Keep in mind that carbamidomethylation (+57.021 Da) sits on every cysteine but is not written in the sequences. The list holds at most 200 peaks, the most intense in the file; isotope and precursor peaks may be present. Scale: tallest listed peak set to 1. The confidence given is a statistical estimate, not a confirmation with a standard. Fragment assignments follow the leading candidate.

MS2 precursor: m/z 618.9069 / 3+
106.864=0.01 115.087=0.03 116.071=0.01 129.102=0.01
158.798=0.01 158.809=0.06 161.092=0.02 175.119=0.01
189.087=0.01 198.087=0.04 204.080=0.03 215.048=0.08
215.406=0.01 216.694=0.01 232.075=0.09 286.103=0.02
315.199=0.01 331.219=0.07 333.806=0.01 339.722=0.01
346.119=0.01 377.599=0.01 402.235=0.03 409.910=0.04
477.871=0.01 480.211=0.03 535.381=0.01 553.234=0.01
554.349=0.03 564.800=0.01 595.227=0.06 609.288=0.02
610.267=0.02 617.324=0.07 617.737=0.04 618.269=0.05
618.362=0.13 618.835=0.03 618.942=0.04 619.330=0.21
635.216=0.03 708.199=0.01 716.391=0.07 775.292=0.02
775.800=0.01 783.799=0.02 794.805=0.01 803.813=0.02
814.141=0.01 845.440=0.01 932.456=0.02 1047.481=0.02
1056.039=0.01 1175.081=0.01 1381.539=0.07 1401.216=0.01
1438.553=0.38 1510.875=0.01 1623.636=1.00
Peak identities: {"175.119": "y1", "204.080": "a2", "232.075": "b2", "331.219": "y2", "346.119": "int(CGQ)", "480.211": "y7 2+", "595.227": "y14 3+", "775.292": "y12-NH3 2+", "775.800": "y12-NH3 2+ iso1", "783.799": "y12 2+", "803.813": "y13-NH3 2+", "1381.539": "y10", "1438.553": "y11", "1623.636": "y13"}
Proposed sequence: ACGQGFCDECSHDRR, confident
Modifications: only the fixed ones | Molecular formula: C70H107N27O27S3 | Error: -0.2 ppm | Matched intensity: 57% | Source protein: Zinc finger FYVE domain-containing protein 1 (ZFYVE1, Q9HBF4) | Position in protein: 739-753 | Organism: Homo sapiens | Observed mass: 1853.699 Da

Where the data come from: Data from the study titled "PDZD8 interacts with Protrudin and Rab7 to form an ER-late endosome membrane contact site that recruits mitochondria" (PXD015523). Source organism: Homo sapiens. Sample details: strain: HCT116; material: cells; treatment: DSP crosslinking; extract: immunoprecipitation, on-bead tryptic digest. Enzyme: trypsin. What were the spectra measured on? Q Exactive Plus. Peaks come from MaxQuant's processed lists, in which most multiply charged fragments are given as 1+.